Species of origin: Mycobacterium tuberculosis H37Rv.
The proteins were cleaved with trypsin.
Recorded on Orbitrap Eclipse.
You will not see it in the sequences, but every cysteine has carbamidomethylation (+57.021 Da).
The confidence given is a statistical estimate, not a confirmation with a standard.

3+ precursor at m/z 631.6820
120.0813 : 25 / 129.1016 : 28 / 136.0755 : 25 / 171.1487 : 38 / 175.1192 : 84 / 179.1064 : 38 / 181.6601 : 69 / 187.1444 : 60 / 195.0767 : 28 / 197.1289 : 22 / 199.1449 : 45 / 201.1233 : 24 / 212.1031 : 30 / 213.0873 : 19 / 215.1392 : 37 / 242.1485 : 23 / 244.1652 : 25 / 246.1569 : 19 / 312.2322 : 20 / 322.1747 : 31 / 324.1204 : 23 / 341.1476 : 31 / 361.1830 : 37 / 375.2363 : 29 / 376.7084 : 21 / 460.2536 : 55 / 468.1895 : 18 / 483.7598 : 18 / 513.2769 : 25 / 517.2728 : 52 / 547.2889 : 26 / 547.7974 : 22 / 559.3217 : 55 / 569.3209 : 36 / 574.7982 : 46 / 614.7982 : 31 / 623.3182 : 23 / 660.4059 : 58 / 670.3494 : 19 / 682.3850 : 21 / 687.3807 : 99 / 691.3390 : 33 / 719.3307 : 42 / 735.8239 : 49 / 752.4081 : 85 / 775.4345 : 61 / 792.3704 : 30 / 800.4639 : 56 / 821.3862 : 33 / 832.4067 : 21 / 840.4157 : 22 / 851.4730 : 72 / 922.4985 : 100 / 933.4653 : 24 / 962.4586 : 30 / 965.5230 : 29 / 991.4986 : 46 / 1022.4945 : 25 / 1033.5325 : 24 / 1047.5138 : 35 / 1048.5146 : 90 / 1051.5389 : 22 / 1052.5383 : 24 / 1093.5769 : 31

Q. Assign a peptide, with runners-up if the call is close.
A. DLQRPAAVNQLQVVGER, 99%

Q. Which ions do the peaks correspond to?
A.
| m/z | ion |
|---|---|
| 687.3807 | y6 |
| 752.4081 | b7 |
| 175.1192 | y1 |
| 851.4730 | b8 |
| 800.4639 | y7 |
| 559.3217 | y5 |
| 460.2536 | y4 |
| 361.1830 | y3 |
| 1093.5769 | b10 |
| 965.5230 | b9 |
| 547.2889 | b10++ |
| 513.2769 | b4 |
| 201.1233 | a2 |
| 242.1485 | internal AAV |
| 376.7084 | b7++ |
| 670.3494 | y6-NH3 |